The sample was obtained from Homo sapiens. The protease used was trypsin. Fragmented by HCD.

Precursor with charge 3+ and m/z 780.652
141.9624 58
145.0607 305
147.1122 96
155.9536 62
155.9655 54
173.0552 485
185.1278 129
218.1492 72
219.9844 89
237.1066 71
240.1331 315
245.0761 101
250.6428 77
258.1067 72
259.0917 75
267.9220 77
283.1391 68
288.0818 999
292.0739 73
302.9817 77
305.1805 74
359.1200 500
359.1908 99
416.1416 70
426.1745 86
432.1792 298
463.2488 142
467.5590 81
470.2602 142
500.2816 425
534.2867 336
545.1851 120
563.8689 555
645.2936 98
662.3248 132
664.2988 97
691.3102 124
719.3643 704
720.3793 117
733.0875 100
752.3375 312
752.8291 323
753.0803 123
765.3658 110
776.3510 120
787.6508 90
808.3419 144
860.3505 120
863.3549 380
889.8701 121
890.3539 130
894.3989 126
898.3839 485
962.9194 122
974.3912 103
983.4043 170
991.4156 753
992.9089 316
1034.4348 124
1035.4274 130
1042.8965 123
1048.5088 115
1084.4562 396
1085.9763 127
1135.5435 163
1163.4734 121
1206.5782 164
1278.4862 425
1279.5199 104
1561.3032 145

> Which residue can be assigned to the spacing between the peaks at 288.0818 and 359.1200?
Gap: 71.0382 | Match: alanine (A) | Residue mass: 71.0371

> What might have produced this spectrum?
[Carbamyl]-EDAGEYEC[Carbamidomethyl]HASNSQGQASASAK (0.99)

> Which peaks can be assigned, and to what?
* 145.0607 = a1
* 147.1122 = y1
* 173.0552 = b1
* 218.1492 = y2
* 258.1067 = int(AGE)
* 288.0818 = b2
* 305.1805 = y3
* 359.1200 = b3
* 359.1908 = y4-NH3
* 416.1416 = b4
* 463.2488 = y5
* 534.2867 = y6
* 545.1851 = b5
* 719.3643 = y8
* 752.3375 = y15 2+
* 808.3419 = y16-NH3 2+
* 889.8701 = y17-NH3 2+
* 898.3839 = y17 2+
* 962.9194 = y18 2+
* 991.4156 = y19 2+
* 1048.5088 = y11
* 1084.4562 = y21 2+
* 1135.5435 = y12
* 1206.5782 = y13

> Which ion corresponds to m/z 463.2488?
Ion y5 is the peak at m/z 463.2488: the last 5 residues (SASAK), charge 1+.

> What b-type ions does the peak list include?
b1, b2, b3, b4 and b5.

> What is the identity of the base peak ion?
It is b2 at m/z 288.0818: the first 2 residues (ED), charge 1+.

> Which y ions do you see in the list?
y1, y2, y3, y5, y6, y8, y11, y12, y13, y15, y17, y18, y19 and y21.